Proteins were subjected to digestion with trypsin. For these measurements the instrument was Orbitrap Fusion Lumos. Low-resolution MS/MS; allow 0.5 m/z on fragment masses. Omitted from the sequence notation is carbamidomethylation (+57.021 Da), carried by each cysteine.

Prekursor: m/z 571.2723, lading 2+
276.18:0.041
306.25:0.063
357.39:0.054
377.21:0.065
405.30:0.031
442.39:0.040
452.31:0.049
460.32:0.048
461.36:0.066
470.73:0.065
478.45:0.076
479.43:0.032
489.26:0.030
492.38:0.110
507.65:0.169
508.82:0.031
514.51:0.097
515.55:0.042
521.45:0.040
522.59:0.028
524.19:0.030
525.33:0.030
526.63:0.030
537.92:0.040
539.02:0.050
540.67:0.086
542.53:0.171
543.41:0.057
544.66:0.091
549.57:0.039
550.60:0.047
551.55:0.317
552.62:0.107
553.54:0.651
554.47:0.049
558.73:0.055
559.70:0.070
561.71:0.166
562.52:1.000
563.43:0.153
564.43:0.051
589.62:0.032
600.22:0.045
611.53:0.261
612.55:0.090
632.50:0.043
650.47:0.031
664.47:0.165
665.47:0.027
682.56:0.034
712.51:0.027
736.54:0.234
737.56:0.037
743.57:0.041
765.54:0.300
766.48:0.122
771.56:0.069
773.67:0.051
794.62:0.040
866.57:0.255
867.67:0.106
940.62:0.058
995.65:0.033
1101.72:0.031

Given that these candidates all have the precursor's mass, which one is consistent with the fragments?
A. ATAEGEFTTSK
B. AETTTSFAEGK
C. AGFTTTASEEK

AGFTTTASEEK, choice C.

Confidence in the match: near certain
Fragment matches:
- 405.30: y3
- 492.38: y4
- 563.43: y5
- 664.47: y6
- 765.54: y7
- 507.65: y9++
- 478.45: b5
- 650.47: b7
- 460.32: b5-H2O
- 632.50: b7-H2O
- 866.57: y8 or b9
- 562.52: precursor-H2O++
- 479.43: b5 M+1
- 564.43: y5 M+1
- 665.47: y6 M+1
- 766.48: y7 M+1